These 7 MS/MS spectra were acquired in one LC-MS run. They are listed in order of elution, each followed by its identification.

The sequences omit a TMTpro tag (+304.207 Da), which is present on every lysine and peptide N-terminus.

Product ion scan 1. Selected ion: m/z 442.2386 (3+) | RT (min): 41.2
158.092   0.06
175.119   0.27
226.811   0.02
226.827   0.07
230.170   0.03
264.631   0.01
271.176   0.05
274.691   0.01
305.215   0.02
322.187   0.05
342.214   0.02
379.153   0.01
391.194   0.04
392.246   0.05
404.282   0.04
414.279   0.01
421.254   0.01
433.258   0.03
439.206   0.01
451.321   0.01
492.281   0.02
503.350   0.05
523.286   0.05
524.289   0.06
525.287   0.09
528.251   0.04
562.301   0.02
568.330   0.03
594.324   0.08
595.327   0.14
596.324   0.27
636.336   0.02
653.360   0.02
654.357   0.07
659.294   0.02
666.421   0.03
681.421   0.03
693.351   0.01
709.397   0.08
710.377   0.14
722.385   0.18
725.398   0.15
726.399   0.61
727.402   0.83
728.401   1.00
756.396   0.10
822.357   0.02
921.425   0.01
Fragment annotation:
175.119 → y1 +R
391.194 → y3 +SE
528.251 → y4 +H
264.631 → y4^2+
659.294 → y5 +M
822.357 → y6 +Y
921.425 → y7 +V
404.282 → b1 +V
503.350 → b2 +V
666.421 → b3 +Y
158.092 → y1-17
305.215 → tag ion
Rank 1: VVYMHSER (90%)

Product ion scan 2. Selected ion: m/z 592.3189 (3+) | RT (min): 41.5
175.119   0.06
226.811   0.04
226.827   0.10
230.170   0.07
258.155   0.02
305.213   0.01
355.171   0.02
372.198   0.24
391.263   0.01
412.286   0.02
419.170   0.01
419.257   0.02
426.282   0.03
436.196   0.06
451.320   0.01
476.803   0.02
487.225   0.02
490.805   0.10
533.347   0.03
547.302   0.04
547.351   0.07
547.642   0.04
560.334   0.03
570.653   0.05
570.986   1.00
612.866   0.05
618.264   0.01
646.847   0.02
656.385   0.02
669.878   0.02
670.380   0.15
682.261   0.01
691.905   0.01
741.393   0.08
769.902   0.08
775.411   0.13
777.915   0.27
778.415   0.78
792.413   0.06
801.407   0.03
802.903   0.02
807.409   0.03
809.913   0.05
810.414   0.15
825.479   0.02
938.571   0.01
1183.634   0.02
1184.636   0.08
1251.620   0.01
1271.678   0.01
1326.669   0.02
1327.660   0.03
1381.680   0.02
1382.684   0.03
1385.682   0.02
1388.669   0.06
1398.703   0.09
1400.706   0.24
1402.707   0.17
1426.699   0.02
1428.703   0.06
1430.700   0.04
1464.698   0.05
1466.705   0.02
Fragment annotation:
175.119 → y1 +R
436.196 → y3 +NM(ox)
682.261 → y5 +MD
419.257 → b1 +N
426.282 → b2^2+ +K
490.805 → b3^2+ +E
547.351 → b4^2+ +L
612.866 → b5^2+ +M
670.380 → b6^2+ +D
258.155 → y2-64
372.198 → y3-64
419.170 → y3-17
487.225 → y4-64
618.264 → y5-64
792.413 → b8-17^2+
391.263 → a1
570.986 → parent-64^3+
305.213 → tag ion
Rank 1: NKELMDNM(ox)R (90%)

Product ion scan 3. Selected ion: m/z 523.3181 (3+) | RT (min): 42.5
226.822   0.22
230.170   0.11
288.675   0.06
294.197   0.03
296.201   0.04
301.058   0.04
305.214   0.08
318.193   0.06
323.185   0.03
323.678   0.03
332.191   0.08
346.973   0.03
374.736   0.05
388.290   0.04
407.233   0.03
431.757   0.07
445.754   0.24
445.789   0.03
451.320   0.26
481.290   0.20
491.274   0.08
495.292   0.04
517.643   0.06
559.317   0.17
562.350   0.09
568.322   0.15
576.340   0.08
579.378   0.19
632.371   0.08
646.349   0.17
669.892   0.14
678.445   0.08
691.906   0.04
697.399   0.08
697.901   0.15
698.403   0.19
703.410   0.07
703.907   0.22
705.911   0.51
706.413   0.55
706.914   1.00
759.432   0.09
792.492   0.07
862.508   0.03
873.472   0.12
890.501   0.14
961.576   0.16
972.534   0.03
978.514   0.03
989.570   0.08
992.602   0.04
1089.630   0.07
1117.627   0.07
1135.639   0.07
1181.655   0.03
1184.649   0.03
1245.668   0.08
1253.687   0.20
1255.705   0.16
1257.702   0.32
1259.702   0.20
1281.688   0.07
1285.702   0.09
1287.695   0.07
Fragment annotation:
451.320 → y1 +K
579.378 → y2 +Q
678.445 → y3 +V
792.492 → y4 +N
992.602 → y6 +SI
576.340 → b2 +RD
288.675 → b2^2+
332.191 → b3^2+ +S
890.501 → b5 +IN
445.754 → b5^2+
989.570 → b6 +V
495.292 → b6^2+
1117.627 → b7 +Q
559.317 → b7^2+
562.350 → y2-17
1089.630 → y7-18
646.349 → b3-17
323.185 → b3-18^2+
323.678 → b3-17^2+
759.432 → b4-17
873.472 → b5-17
972.534 → b6-17
862.508 → a5
961.576 → a6
517.643 → parent-17^3+
305.214 → tag ion
Rank 1: RDSINVQK (99%)

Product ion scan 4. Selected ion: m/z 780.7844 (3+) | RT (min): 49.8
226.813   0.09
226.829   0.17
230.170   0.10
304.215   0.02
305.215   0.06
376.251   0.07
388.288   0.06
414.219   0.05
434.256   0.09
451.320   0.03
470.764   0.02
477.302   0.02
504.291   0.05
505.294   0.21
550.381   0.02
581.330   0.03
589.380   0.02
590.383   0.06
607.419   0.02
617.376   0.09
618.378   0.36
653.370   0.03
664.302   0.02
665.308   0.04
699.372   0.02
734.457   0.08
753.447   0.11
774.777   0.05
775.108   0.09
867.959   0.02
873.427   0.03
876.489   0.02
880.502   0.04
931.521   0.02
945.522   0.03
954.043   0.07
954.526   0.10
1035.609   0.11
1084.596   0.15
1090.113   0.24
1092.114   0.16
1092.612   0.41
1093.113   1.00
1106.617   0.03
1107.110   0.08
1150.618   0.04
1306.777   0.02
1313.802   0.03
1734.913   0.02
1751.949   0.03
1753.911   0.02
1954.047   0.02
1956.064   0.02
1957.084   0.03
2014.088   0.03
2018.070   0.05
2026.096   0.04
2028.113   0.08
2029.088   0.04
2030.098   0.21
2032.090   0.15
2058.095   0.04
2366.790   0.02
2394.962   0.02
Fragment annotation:
451.320 → y1 +K
607.419 → y2 +R
304.215 → y2^2+
1035.609 → y6
734.457 → y7^2+ +K
880.502 → y9^2+ +YE
954.043 → y10^2+ +F
434.256 → b1 +E
581.330 → b2 +F
873.427 → b4 +YE
653.370 → b5^2+ +K
945.522 → b10^2+
590.383 → y2-17
774.777 → parent-18^3+
775.108 → parent-17^3+
305.215 → tag ion
Rank 1: EFYEKPTTERK (90%)

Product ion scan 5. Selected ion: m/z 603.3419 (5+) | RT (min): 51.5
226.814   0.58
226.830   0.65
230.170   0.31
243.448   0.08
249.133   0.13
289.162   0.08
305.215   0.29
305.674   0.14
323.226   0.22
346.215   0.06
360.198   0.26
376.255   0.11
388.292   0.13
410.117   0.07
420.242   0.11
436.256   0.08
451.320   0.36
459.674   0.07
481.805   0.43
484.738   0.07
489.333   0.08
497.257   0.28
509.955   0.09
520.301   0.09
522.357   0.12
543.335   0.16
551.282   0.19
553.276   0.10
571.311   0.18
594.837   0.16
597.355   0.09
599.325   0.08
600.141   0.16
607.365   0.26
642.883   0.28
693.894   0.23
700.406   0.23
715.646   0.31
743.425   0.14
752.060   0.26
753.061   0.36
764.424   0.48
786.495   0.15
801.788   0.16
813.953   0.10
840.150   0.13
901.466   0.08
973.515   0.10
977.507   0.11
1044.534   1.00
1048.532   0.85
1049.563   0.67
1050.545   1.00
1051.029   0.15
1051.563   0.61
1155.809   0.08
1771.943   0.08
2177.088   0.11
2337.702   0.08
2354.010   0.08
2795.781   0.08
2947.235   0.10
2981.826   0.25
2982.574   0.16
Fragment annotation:
289.162 → y3 +GGR
360.198 → y4 +A
497.257 → y5 +H
249.133 → y5^2+
305.674 → y6^2+ +L
693.894 → y10^2+
743.425 → y11^2+ +V
543.335 → b7^2+
607.365 → b8^2+ +Q
642.883 → b9^2+ +A
764.424 → b11^2+ +NE
813.953 → b12^2+ +V
801.788 → b16^3+
305.215 → tag ion
Rank 1: LVDRPTVQANEVSKQELHAGGR (90%)

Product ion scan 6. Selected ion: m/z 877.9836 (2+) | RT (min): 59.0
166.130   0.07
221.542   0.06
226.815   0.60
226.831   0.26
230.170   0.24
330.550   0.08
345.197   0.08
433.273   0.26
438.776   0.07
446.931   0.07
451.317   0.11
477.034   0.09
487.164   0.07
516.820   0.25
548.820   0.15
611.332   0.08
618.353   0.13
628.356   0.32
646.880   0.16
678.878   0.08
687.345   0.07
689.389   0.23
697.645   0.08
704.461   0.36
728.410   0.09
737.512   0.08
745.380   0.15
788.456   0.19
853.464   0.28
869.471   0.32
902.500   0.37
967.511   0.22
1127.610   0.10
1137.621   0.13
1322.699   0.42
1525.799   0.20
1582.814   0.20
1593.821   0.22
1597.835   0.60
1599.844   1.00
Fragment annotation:
628.356 → y5
853.464 → y7 +PQ
967.511 → y8 +N
1137.621 → y10 +AV
1322.699 → y12 +GQ
433.273 → b1 +Q
618.353 → b3 +GQ
689.389 → b4 +A
788.456 → b5 +V
902.500 → b6 +N
1127.610 → b8 +PQ
611.332 → y5-17
869.471 → parent-17^2+
Rank 1: QGQAVNPQPWLGR (99%)

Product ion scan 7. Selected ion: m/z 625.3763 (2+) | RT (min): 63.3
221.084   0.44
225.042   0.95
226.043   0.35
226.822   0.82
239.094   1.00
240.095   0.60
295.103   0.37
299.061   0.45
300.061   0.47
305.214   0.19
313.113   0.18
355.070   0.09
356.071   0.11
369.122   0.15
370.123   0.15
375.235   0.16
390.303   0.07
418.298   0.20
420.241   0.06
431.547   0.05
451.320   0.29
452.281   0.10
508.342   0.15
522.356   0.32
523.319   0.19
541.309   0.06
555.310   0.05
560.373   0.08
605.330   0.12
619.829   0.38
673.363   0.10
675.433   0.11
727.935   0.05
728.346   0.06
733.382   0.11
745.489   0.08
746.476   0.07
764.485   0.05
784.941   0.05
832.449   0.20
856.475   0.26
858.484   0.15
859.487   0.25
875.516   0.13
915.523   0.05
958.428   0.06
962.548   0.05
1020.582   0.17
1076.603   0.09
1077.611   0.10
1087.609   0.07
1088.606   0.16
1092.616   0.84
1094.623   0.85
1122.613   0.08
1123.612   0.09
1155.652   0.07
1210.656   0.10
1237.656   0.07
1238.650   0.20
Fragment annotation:
375.235 → y3 +SLR
733.382 → y7
832.449 → y8 +V
418.298 → b1 +I
675.433 → b4 +VSA
746.476 → b5 +A
875.516 → b6 +E
962.548 → b7 +S
390.303 → a1
305.214 → tag ion
Rank 1: IVSAAESLR (90%)

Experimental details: Digestion was done with trypsin. The experiment used Orbitrap Fusion Lumos as its mass spectrometer.